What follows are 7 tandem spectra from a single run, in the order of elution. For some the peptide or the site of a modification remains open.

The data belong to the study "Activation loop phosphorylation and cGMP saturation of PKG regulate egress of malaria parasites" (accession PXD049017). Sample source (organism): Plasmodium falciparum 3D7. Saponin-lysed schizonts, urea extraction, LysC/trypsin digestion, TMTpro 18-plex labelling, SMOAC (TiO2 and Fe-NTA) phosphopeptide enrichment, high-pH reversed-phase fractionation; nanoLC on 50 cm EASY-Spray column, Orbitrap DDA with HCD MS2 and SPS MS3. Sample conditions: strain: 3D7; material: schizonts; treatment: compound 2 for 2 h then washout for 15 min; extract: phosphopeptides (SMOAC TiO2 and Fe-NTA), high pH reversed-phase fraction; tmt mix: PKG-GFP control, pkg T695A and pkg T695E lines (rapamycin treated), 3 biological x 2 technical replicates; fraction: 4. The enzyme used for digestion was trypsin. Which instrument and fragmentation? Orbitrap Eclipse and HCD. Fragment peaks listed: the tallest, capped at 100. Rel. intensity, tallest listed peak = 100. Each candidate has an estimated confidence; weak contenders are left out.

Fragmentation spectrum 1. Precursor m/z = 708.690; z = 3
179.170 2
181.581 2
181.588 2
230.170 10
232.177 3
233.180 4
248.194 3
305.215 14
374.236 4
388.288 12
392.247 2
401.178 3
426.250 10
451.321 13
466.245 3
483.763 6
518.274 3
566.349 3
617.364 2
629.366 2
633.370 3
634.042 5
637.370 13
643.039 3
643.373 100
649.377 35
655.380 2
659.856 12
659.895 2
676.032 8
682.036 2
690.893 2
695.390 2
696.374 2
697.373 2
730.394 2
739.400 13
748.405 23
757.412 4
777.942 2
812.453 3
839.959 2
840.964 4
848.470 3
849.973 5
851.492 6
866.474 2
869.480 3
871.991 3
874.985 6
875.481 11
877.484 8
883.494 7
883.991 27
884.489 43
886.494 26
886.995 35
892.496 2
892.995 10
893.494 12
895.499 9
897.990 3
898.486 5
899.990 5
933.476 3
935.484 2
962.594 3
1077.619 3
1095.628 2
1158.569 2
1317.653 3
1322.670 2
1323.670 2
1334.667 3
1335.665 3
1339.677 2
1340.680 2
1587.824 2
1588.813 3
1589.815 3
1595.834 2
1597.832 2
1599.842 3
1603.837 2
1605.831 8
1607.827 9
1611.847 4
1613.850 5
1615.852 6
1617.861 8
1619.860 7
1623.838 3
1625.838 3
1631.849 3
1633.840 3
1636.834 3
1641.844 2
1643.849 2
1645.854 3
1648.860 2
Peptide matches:
  [+304.2071]-S[+79.9663]SK[+304.2071]S[+79.9663]DREDK[+304.2071] (60%)
  [+304.2071]-SS[+79.9663]K[+304.2071]S[+79.9663]DREDK[+304.2071] (20%)
  [+304.2071]-S[+79.9663]S[+79.9663]K[+304.2071]SDREDK[+304.2071] (10%)
These differ only in where the modification sits.
Source protein: Uncharacterized protein (PF3D7_0714600, Q8IBV1)
Fragment ions for the leading candidate: 305.215 whole tag, 426.250 y4^2, 451.321 y1, 483.763 y5^2, 518.274 y6-98^2, 566.349 y2, 676.032 prec-98^3, 695.390 y3, 777.942 y8-98^2, 851.492 y4

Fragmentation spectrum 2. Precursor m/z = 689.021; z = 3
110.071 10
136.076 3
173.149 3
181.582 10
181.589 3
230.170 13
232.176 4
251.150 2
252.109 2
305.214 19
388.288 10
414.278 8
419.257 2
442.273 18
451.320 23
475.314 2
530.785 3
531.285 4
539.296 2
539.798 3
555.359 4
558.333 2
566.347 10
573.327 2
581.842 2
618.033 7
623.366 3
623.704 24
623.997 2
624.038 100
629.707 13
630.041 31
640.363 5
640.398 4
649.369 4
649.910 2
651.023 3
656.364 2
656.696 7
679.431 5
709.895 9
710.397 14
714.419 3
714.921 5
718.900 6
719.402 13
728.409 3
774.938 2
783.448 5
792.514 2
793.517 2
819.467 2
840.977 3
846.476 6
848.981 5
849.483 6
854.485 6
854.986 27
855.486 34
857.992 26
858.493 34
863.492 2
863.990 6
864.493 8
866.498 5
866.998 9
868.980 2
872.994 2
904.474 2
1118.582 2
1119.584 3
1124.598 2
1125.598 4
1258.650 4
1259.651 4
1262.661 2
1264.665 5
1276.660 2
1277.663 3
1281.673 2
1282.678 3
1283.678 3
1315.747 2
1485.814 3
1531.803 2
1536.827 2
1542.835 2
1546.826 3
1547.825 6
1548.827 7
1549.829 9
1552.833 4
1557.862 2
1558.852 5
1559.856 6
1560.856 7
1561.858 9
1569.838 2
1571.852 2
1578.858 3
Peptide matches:
  [+304.2071]-HIS[+79.9663]NNS[+79.9663]RLIDK[+304.2071] (90%)
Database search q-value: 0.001 | Source protein: Sentrin-specific protease 1 (PF3D7_1233900, Q8I583)
Fragment ions: 110.071 imm. H, 305.214 whole tag, 414.278 a1, 442.273 b1, 451.320 y1, 555.359 b2, 566.347 y2, 623.366 y8-98^2, 656.364 prec-98^3, 679.431 y3, 792.514 y4, 793.517 y4 iso1

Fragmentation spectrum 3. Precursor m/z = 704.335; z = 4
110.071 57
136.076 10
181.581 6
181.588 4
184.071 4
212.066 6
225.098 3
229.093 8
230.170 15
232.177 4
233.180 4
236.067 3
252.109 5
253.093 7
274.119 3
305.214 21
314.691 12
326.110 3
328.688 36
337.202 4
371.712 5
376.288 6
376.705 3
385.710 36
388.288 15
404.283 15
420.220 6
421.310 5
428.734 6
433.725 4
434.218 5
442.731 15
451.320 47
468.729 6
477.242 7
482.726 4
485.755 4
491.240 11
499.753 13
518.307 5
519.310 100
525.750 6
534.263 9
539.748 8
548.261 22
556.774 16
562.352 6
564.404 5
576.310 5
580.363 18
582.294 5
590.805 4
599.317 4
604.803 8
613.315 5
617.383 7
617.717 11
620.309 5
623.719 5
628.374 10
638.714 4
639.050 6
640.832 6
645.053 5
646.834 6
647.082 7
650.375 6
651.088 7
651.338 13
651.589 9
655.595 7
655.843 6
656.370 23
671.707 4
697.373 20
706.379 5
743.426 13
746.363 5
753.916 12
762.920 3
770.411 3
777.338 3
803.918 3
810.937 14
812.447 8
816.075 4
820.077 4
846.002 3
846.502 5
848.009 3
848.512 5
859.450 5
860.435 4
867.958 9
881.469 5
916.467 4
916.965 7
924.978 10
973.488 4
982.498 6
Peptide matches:
  [+304.2071]-VDHNNNNLLERNS[+79.9663]S[+79.9663]YEK[+304.2071] (99%)
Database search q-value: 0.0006 | Source protein: Uncharacterized protein (PF3D7_0924500, C0H557)
Fragment ions: 110.071 imm. H, 136.076 imm. Y, 225.098 internal-DH-28, 229.093 internal-NN, 252.109 internal-HN, 253.093 internal-DH, 305.214 whole tag, 328.688 b3^2, 376.288 a1, 376.705 b4-18^2, 385.710 b4^2, 404.283 b1, 433.725 b5-18^2, 434.218 b5-17^2, 442.731 b5^2, 451.320 y1, 491.240 b6-17^2, 499.753 b6^2, 519.310 b2, 548.261 b7-17^2, 556.774 b7^2, 562.352 y2-18, 580.363 y2, 604.803 b8-17^2, 613.315 b8^2, 628.374 a3, 656.370 b3, 743.426 y3, 746.363 y9-98^2, 770.411 b4, 803.918 b11-17^2, 812.447 y4-98

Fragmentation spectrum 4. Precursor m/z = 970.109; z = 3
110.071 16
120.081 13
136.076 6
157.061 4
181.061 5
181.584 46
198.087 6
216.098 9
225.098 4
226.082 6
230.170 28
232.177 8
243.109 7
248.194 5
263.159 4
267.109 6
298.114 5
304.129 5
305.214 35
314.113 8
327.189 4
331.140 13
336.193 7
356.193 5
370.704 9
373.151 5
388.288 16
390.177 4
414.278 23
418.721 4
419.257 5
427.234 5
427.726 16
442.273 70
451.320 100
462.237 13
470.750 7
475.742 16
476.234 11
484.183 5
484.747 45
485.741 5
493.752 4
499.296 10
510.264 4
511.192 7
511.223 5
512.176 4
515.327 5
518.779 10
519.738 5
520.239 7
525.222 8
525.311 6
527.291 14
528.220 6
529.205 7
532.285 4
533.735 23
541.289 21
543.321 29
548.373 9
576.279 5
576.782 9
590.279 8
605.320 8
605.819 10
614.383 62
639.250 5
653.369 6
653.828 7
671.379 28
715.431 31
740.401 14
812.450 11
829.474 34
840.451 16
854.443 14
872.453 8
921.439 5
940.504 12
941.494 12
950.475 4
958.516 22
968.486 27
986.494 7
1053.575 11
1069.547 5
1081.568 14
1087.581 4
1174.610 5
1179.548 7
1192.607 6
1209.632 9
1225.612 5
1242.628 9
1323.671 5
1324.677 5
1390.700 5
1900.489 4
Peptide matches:
  [+304.2071]-HTQS[+79.9663]NNIQNFS[+79.9663]SQENTYK[+304.2071] (65%)
  [+304.2071]-HTQS[+79.9663]NNIQNFSS[+79.9663]QENTYK[+304.2071] (35%)
These differ only in where the modification sits.
Source protein: Malaria antigen (PF3D7_1325400, Q8IE65)
Fragment ions for the leading candidate: 110.071 imm. H, 120.081 imm. F, 136.076 imm. Y, 198.087 internal-SQ-18, 216.098 internal-SQ, 243.109 internal-QN, 263.159 b2-18^2, 305.214 whole tag, 327.189 b3-18^2, 336.193 b3^2, 356.193 internal-NIQ, 370.704 b4-98^2, 390.177 internal-QNF, 414.278 a1, 427.726 b5-98^2, 442.273 b1, 451.320 y1, 484.747 b6-98^2, 515.327 a2, 525.222 b6-17^2, 525.311 b2-18, 533.735 b6^2, 541.289 b7-98^2, 543.321 b2, 590.279 b7^2, 605.320 b8-98^2, 605.819 b8-98^2 iso1, 614.383 y2, 653.369 b3-18, 671.379 b3, 715.431 y3, 740.401 b4-98, 812.450 y4-17, 829.474 y4, 854.443 b5-98, 940.504 y5-18, 941.494 y5-17, 958.516 y5, 968.486 b6-98, 1069.547 y6-17, 1081.568 b7-98, 1179.548 b7, 1209.632 b8-98, 1242.628 y8-98, 1323.671 b9-98, 1324.677 b9-98 iso1

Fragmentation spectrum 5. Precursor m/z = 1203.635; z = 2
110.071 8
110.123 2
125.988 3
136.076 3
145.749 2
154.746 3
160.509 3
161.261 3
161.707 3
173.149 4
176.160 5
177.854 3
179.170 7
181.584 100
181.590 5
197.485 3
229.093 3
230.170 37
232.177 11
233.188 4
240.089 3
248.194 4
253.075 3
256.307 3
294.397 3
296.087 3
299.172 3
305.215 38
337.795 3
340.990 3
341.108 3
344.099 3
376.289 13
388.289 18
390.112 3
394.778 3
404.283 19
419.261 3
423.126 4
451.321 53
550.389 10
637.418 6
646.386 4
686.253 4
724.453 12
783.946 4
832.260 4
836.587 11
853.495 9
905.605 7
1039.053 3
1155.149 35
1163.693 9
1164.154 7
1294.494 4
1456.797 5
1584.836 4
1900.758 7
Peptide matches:
  [+304.2071]-VK[+304.2071]S[+79.9663]EEYEESSVK[+304.2071] (99%)
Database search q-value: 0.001 | Source protein: RING-type domain-containing protein (PF3D7_0103300, B9ZSI0)
Fragment ions: 136.076 imm. Y, 305.215 whole tag, 376.289 a1, 404.283 b1, 451.321 y1, 550.389 y2, 637.418 y3, 724.453 y4, 836.587 b2, 853.495 y5, 905.605 b3-98, 1163.693 b5-98, 1584.836 b8-98

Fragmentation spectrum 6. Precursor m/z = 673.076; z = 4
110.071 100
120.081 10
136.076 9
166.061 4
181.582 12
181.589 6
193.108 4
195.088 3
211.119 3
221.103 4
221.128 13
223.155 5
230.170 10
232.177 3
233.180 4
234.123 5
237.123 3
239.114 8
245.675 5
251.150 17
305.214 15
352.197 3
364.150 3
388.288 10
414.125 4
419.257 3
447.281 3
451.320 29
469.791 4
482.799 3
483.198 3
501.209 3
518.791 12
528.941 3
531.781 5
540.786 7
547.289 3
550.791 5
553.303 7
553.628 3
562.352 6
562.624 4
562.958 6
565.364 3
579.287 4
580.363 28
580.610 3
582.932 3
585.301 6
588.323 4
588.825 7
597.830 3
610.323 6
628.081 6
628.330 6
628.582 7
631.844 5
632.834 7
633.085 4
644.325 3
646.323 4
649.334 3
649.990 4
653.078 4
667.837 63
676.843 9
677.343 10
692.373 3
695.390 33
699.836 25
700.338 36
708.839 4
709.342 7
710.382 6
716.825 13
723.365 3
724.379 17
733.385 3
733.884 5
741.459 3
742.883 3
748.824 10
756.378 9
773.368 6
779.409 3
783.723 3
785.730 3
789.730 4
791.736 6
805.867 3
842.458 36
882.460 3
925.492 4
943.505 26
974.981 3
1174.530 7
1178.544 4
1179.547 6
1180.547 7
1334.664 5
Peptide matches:
  [+304.2071]-M[+15.9949]RITYDS[+79.9663]NDLHTFDEK[+304.2071] (90%)
  [+304.2071]-M[+15.9949]RIT[+79.9663]YDSNDLHTFDEK[+304.2071] (5%)
These differ only in where the modification sits.
Source protein: Uncharacterized protein (PF3D7_1221300, Q8I5K0)
Fragment ions for the leading candidate: 110.071 imm. H, 120.081 imm. F, 136.076 imm. Y, 211.119 internal-HT-28, 221.103 internal-HT-18, 223.155 internal-LH-28, 239.114 internal-HT, 251.150 internal-LH, 305.214 whole tag, 352.197 internal-LHT, 364.150 internal-TFD, 451.320 y1, 501.209 internal-HTFD, 531.781 y6-18^2, 540.786 y6^2, 550.791 b6^2, 562.352 y2-18, 580.363 y2, 582.932 b11^3, 585.301 b7-98^2, 588.323 y7-18^2, 646.323 y8-17^2, 695.390 y3, 699.836 b9-98^2, 700.338 b9-98^2 iso1, 748.824 b9^2, 756.378 b10-98^2, 842.458 y4, 925.492 y5-18, 943.505 y5

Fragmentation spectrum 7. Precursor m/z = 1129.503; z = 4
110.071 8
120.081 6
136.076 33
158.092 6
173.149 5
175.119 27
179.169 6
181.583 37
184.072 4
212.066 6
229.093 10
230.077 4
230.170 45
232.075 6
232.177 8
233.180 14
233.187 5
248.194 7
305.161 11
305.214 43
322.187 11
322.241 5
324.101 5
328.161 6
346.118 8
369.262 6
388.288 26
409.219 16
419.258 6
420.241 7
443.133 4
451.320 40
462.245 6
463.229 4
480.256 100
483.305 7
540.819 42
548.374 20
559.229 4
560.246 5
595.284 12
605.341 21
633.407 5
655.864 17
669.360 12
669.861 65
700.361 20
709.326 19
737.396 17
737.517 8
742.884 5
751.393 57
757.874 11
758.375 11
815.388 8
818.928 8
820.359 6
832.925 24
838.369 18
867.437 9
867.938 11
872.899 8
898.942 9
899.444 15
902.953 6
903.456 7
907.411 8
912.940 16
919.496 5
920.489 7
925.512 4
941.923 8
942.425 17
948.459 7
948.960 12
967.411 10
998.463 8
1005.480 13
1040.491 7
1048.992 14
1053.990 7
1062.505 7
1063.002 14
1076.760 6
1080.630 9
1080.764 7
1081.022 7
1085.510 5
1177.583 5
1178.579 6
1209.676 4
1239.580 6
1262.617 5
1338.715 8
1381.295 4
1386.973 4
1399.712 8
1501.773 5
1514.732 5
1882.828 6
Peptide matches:
  [+304.2071]-K[+304.2071]NNDEEYYC[+57.0215]ANNVTIS[+79.9663]S[+79.9663]DDDK[+304.2071]EENDASFR (75%)
  [+304.2071]-K[+304.2071]NNDEEYYC[+57.0215]ANNVT[+79.9663]ISS[+79.9663]DDDK[+304.2071]EENDASFR (20%)
These differ only in where the modification sits.
Source protein: Small ribosomal subunit assembling AARP2 protein (PF3D7_0106700, Q8I275)
Fragment ions for the leading candidate: 120.081 imm. F, 136.076 imm. Y, 158.092 y1-17, 175.119 y1, 229.093 internal-NN, 230.077 internal-ND, 232.075 internal-C[+57.0215]A, 305.161 y2-17, 305.214 whole tag, 322.187 y2, 324.101 internal-YC[+57.0215], 328.161 internal-NNV, 346.118 internal-C[+57.0215]AN, 369.262 b1^2, 409.219 y3, 462.245 y4-18, 463.229 y4-17, 480.256 y4, 483.305 b3^2, 540.819 b4^2, 595.284 y5, 605.341 b5^2, 669.861 b6^2, 700.361 y9^2, 709.326 y6, 737.517 b1, 742.884 b7-17^2, 751.393 b7^2, 757.874 y10^2, 758.375 y10^2 iso1, 815.388 y11^2, 820.359 y7-18, 832.925 b8^2, 838.369 y7, 872.899 y12^2, 907.411 y13-98^2, 912.940 b9^2, 948.459 b10^2, 948.960 b10^2 iso1, 967.411 y8, 1005.480 b11^2, 1053.990 b12-17^2, 1062.505 b12^2, 1063.002 b12^2 iso1, 1080.630 b4, 1209.676 b5, 1338.715 b6, 1399.712 y9, 1501.773 b7, 1514.732 y10